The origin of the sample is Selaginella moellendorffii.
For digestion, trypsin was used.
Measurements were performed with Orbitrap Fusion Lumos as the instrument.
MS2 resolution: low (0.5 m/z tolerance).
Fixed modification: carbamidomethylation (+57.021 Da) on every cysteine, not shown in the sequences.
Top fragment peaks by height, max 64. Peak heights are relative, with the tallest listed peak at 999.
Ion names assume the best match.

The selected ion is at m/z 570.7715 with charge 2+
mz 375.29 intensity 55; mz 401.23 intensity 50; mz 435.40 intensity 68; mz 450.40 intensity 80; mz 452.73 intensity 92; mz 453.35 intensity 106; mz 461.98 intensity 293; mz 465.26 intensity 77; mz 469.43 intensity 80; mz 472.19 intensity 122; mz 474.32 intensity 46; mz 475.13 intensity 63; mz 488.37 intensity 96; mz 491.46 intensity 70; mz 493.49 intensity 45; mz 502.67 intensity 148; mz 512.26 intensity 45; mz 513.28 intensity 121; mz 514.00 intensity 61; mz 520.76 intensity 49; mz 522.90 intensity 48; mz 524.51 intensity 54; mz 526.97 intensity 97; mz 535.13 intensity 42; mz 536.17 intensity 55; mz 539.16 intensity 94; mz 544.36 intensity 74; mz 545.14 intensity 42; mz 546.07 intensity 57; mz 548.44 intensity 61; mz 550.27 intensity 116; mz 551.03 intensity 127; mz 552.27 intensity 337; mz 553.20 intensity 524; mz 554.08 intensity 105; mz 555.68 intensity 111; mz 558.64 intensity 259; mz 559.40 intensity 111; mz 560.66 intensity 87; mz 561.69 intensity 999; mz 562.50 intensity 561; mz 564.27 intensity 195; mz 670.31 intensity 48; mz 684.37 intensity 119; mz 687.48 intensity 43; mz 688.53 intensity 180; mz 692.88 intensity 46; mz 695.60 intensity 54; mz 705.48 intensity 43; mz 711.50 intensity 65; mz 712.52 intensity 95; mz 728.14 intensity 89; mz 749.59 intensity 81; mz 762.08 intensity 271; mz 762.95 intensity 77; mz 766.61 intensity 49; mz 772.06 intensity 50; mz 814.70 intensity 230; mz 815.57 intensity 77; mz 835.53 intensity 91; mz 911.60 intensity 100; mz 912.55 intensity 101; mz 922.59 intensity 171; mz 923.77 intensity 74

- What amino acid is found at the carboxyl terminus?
  R (arginine).

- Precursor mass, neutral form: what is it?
  Taking the proton mass 1.00728 off the m/z and then multiplying by 2 gives 1139.528 Da.

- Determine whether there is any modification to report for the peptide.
  Yes: oxidation on M4.

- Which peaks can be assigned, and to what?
  375.29 y(3), 435.40 b(4)-H2O, 453.35 b(4), 461.98 y(8)^2+, 488.37 y(4), 524.51 b(5), 561.69 prec-H2O^2+, 688.53 y(6), 766.61 b(7), 835.53 y(7), 922.59 y(8), 923.77 y(8) M+1

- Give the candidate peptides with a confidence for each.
  AFSM[+15.9949]AELEAR (confident, 99%)

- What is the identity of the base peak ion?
  The ion prec-H2O^2+ gives the peak at m/z 561.69; it corresponds to the whole peptide after loss of water.

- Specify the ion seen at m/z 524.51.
  The signal at m/z 524.51 is annotated b(5): the first 5 residues (AFSMA), charge 1+.

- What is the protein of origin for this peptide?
  Clp R domain-containing protein (SELMODRAFT_58255, D8RUG3), residues 9 to 18 (shared; other genes: 1).